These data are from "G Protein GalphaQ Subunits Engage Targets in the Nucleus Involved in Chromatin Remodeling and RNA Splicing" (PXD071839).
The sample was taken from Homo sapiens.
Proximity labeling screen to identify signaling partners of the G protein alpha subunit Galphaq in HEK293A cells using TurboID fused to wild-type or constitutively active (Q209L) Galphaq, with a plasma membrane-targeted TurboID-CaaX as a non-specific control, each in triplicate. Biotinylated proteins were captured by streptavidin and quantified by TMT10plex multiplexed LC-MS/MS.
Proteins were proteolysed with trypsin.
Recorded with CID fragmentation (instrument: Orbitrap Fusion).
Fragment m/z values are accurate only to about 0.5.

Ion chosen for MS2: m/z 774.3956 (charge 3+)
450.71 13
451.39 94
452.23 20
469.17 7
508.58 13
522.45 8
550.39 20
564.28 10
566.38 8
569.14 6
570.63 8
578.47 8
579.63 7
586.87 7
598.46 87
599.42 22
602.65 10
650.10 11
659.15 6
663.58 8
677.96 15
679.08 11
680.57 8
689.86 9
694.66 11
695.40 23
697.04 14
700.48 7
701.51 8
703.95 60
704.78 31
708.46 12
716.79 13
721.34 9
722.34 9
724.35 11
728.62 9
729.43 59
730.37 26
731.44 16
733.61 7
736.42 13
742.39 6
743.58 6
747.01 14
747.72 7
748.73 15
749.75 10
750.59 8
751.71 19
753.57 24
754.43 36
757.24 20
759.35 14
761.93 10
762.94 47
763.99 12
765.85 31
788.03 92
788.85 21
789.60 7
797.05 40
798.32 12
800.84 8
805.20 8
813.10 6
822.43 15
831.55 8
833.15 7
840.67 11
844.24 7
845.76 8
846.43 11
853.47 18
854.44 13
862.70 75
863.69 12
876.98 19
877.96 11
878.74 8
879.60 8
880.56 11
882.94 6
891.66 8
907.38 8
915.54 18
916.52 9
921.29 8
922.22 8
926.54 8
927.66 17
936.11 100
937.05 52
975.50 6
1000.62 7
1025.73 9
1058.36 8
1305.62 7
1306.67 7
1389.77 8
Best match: (tmtpro)-SPLEDETDNTWMFK(tmtpro)
Conf.: 0.90
Other possibilities: none
Modifications: a TMTpro tag on the N-terminus and a TMTpro tag on K14
Elemental formula: C91[13C]14H159N19[15N]4O33S
Theoretical neutral mass: 2320.1542 Da
Intensity explained: 42%
Cleavages seen: 7 of 13
Source protein: Uncharacterized protein KIAA1671 (KIAA1671, Q9BY89)
Organism: Homo sapiens
Peaks accounted for: 451.39 is y(1); 598.46 is y(2); 729.43 is y(3); 915.54 is y(4); 846.43 is b(5); 975.50 is b(6); 1305.62 is b(9); 703.95 is b(10)(2+); 797.05 is b(11)(2+); 862.70 is b(12)(2+); 936.11 is b(13)(2+); 788.03 is b(11)-H2O(2+); 452.23 is y(1) iso1; 599.42 is y(2) iso1; 730.37 is y(3) iso1; 916.52 is y(4) iso1; 1306.67 is b(9) iso1